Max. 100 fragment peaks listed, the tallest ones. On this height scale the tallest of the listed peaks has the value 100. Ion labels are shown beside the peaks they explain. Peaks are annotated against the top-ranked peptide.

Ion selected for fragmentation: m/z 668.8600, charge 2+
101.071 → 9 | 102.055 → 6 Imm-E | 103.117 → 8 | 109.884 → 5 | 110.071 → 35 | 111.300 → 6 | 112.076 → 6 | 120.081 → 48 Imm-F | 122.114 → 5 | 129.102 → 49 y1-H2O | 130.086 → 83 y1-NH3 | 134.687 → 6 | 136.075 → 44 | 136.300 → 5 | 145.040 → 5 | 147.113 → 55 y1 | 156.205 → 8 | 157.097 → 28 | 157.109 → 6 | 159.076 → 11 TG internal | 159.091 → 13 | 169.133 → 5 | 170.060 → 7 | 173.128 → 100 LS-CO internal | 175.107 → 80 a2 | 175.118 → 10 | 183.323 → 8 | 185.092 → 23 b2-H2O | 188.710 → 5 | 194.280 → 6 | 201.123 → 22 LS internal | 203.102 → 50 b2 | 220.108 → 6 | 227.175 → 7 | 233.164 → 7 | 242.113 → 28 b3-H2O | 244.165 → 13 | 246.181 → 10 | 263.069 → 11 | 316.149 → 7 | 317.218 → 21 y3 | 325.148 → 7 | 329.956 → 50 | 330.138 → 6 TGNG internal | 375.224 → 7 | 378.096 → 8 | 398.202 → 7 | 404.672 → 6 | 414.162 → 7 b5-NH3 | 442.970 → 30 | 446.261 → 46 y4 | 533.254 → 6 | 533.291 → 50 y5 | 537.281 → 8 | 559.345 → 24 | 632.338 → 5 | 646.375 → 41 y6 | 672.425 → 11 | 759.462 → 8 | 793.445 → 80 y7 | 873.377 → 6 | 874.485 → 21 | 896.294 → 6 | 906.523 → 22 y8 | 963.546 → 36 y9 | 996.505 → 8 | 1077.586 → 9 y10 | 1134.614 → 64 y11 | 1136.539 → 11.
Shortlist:
- TTGNGLFLSEGLK [0.99]
Modified residues: none
Elemental formula: C59H97N15O20
Calculated mass: 1335.7034 Da
Precursor error: +1.5 ppm
Bonds covered: 10 of 12
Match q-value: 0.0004
Source protein: Alpha-1-antitrypsin (SERPINA1, P01009)
Protein positions: 137-149
Protein's organism: Homo sapiens
Order not fixed by the main ion series: G11-L12

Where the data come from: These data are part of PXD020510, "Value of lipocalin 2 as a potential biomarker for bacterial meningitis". Sample: Homo sapiens. enzyme=trypsin. The experiment used Q Exactive HF as its mass spectrometer.